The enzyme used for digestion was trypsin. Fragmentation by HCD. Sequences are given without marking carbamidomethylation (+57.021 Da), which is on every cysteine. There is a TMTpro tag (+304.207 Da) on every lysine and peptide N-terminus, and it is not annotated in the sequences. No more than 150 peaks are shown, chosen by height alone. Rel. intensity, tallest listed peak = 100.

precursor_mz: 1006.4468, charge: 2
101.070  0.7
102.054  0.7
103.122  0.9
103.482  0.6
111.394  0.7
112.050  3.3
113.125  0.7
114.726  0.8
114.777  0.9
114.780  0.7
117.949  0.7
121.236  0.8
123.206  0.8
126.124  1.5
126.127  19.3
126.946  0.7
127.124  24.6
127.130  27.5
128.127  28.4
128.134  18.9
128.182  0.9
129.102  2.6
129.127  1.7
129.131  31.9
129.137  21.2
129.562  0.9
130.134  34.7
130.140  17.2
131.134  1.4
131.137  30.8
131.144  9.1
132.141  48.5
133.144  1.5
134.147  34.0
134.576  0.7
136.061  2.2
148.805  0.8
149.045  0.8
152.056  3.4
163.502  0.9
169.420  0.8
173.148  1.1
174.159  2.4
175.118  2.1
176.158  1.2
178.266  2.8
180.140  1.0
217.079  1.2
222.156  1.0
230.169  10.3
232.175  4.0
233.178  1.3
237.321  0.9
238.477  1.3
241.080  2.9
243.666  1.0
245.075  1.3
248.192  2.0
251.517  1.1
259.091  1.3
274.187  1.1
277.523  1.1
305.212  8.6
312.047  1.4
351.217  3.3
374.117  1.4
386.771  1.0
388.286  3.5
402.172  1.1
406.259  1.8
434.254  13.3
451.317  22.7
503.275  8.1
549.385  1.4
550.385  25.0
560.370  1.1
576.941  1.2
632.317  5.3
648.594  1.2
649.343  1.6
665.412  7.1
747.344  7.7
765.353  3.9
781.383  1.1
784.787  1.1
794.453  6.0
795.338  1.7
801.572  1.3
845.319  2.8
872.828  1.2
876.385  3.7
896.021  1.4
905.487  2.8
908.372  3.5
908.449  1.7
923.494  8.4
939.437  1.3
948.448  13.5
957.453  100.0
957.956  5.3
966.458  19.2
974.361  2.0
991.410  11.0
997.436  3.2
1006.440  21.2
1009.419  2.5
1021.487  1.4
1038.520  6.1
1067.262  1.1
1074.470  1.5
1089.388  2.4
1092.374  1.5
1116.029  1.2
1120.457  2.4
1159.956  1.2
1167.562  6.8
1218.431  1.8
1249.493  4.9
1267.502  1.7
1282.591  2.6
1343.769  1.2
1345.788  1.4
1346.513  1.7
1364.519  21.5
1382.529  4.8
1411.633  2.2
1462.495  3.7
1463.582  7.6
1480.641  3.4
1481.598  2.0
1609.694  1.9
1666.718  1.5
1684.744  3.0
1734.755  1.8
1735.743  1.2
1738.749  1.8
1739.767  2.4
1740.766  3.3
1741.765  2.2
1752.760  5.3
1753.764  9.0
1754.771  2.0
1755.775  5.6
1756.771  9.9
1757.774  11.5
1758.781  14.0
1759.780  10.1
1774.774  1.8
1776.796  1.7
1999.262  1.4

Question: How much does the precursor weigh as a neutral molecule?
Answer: It comes to 2010.879 Da, via (m/z − 1.00728) × 2.

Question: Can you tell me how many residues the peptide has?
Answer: 11 residues.

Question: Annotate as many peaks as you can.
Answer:
- 451.317: y1 +K
- 550.385: y2 +V
- 665.412: y3 +D
- 794.453: y4 +E
- 923.494: y5 +E
- 1038.520: y6 +D
- 1167.562: y7 +E
- 1282.591: y8 +D
- 1411.633: y9 +E
- 434.254: b1 +E
- 845.319: b4 +S(ph)ED
- 974.361: b5 +E
- 1089.388: b6 +D
- 1218.431: b7 +E
- 1462.495: b9 +ED
- 905.487: y5-H2O
- 1021.487: y6-NH3
- 1480.641: y10-H3PO4
- 503.275: b2-H3PO4
- 632.317: b3-H3PO4
- 747.344: b4-H3PO4
- 876.385: b5-H3PO4
- 991.410: b6-H3PO4
- 1120.457: b7-H3PO4
- 1249.493: b8-H3PO4
- 1364.519: b9-H3PO4
- 1463.582: b10-H3PO4
- 406.259: a1
- 957.453: prec-H3PO4++
- 997.436: prec-H2O++
- 1006.440: prec++
- 217.079: int. ED-CO
- 241.080: int. EE-H2O
- 245.075: int. ED
- 259.091: int. EE
- 374.117: int. EDE
- 102.054: imm(E)
- 305.212: tag ion
- 126.124: reporter
- 126.127: reporter
- 127.124: reporter
- 127.130: reporter
- 128.127: reporter
- 128.134: reporter
- 129.127: reporter
- 129.131: reporter
- 129.137: reporter
- 130.134: reporter
- 130.140: reporter
- 131.134: reporter
- 131.137: reporter
- 131.144: reporter
- 132.141: reporter
- 133.144: reporter
- 134.147: reporter
- 957.956: prec-H3PO4++ 13C

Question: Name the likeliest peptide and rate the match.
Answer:
1) ES(ph)EDEDEEDVK: 0.99

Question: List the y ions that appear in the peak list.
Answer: y1, y2, y3, y4, y5, y6, y7, y8 and y9.

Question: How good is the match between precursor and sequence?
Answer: Using the theoretical m/z of 1006.4475, one obtains an error of -0.7 ppm.

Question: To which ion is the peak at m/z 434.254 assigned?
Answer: m/z 434.254, ion b1, the first residue (E), charge 1+.